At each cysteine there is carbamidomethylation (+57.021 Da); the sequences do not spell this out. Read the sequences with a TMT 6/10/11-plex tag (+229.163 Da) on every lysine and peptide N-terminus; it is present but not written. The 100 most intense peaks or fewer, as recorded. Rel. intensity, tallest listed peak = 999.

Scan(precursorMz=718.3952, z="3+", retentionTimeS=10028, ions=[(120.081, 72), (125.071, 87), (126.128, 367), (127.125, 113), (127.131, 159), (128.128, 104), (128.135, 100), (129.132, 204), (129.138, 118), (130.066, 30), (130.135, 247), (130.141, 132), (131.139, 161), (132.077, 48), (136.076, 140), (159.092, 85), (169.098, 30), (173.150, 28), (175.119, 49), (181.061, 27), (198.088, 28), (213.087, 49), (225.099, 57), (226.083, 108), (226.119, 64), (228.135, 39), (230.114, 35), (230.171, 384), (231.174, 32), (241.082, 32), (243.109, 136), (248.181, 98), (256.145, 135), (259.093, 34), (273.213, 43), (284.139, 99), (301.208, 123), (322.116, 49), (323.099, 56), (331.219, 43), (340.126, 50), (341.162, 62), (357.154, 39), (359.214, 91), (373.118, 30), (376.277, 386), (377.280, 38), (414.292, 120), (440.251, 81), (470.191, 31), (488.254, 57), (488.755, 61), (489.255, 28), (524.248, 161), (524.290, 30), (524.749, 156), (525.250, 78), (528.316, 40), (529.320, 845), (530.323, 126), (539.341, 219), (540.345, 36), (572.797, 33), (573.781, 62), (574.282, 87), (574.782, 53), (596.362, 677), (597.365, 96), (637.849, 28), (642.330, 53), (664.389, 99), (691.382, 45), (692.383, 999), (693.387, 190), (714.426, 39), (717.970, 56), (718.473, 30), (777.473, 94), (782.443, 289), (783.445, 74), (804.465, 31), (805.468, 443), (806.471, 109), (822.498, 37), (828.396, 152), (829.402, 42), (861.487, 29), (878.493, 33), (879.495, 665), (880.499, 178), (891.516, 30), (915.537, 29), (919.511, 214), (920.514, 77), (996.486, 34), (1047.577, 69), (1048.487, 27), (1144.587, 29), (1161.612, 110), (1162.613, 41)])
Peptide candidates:
  AIDYINQNLPWGYK: 0.99
Elemental formula: C96[13C]8H155N21[15N]2O26; Theoretical neutral mass: 2152.1723 Da; Matched intensity: 77%; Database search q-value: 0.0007; Protein match: Alpha-2-HS-glycoprotein (AHSG, P02765); Species: Homo sapiens
Peak labels:
| m/z | ion |
|---|---|
| 692.383 | b4+ |
| 529.320 | b3+ |
| 596.362 | y3+ |
| 879.495 | y5+ |
| 805.468 | b5+ |
| 376.277 | y1+ |
| 230.171 | whole tag |
| 126.128 | reporter |
| 782.443 | y4+ |
| 130.135 | reporter |
| 539.341 | y2+ |
| 919.511 | b6+ |
| 129.132 | reporter |
| 693.387 | b4+ isotope |
| 880.499 | y5+ isotope |
| 131.139 | reporter |
| 127.131 | reporter |
| 136.076 | immonium Y |
| 243.109 | internal NQ |
| 256.145 | internal PW-CO |
| 130.141 | reporter |
| 530.323 | b3+ isotope |
| 301.208 | b1+ |
| 414.292 | b2+ |
| 129.138 | reporter |
| 127.125 | reporter |
| 1161.612 | b8+ |
| 806.471 | b5+ isotope |
| 128.128 | reporter |
| 128.135 | reporter |
| 284.139 | internal PW |
| 664.389 | a4+ |
| 597.365 | y3+ isotope |
| 777.473 | a5+ |
| 159.092 | immonium W |
| 440.251 | y5++ |
| 920.514 | b6+ isotope |
| 783.445 | y4+ isotope |
| 1047.577 | b7+ |
| 341.162 | internal PWG |
| 273.213 | a1+ |
| 1162.613 | b8+ isotope |
| 228.135 | internal IN |
| 357.154 | internal NQN |
| 377.280 | y1+ isotope |
| 540.345 | y2+ isotope |
| 231.174 | whole tag isotope |
| 891.516 | a6+ |
| 1144.587 | b8-NH3+ |

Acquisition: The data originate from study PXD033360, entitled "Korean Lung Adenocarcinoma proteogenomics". The material is from Homo sapiens. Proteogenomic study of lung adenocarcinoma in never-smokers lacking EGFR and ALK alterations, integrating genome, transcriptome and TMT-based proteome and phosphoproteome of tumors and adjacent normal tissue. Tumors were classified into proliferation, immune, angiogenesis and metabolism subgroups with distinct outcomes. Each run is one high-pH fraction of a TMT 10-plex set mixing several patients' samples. Recorded for this sample: material: lung tissue; clinical group: never-smoker lung adenocarcinoma without EGFR or ALK alteration; extract: tryptic peptides, high-pH reversed-phase fraction, global proteome; fraction: 19. Proteins were proteolysed with trypsin. Setup: Q Exactive, HCD.